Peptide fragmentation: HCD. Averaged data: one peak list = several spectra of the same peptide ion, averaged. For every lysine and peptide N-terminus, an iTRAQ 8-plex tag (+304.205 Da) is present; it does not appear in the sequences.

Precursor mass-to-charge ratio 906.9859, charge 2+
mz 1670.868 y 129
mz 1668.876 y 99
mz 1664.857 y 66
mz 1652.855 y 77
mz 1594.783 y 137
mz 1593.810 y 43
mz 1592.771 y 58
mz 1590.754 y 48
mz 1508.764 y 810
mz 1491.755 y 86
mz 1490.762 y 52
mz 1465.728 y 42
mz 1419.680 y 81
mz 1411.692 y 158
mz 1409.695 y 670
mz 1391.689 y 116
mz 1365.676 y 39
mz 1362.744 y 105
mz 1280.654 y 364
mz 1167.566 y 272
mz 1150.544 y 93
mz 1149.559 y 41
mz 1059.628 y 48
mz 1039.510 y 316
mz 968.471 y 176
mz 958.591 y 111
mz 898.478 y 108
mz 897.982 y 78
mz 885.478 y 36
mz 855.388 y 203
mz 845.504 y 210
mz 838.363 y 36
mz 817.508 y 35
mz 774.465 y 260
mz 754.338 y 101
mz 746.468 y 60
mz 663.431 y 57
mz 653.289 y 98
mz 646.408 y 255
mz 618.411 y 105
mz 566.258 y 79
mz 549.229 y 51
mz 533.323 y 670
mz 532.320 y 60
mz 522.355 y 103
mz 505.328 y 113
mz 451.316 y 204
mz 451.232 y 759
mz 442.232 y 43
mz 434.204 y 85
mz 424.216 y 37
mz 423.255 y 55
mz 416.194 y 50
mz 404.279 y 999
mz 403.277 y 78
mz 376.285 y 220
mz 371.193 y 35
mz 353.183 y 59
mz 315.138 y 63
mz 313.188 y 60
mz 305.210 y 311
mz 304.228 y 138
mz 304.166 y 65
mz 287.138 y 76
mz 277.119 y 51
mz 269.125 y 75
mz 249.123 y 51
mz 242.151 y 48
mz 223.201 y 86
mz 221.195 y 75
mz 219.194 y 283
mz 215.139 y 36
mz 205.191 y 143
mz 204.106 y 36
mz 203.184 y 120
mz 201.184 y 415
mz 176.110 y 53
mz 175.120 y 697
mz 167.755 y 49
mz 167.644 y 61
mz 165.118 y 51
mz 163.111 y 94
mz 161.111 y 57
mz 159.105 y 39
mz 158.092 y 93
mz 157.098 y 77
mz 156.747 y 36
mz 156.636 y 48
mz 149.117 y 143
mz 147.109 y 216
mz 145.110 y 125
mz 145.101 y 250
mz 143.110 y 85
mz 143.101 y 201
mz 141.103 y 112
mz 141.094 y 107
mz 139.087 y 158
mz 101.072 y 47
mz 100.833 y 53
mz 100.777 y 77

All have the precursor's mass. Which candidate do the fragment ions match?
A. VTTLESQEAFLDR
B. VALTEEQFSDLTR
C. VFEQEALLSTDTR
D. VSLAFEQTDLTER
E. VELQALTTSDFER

The answer is E.

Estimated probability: 99%
Fragment ions:
imm. Q: 101.07
y1-17: 158.09
y1: 175.12
int. LT: 215.14
int. LQ: 242.15
int. FE-28: 249.12
int. FE: 277.12
y2-17: 287.14
y2: 304.17
whole tag: 305.21
int. LQA: 313.19
int. ELQ-18: 353.18
int. ELQ: 371.19
a1: 376.29
b1: 404.28
y3-17: 434.20
int. ELQA: 442.23
y3: 451.23
a2: 505.33
b2: 533.32
y4-17: 549.23
y4: 566.26
a3: 618.41
b3: 646.41
y5: 653.29
a4: 746.47
y6: 754.34
b4: 774.47
a5: 817.51
y7-17: 838.36
b5: 845.50
y7: 855.39
precursor-18(2+): 897.98
precursor-17(2+): 898.48
b6: 958.59
y8: 968.47
y9: 1039.51
b7: 1059.63
y10-18: 1149.56
y10-17: 1150.54
y10: 1167.57
y11: 1280.65
b10: 1362.74
y12-18: 1391.69
y12: 1409.70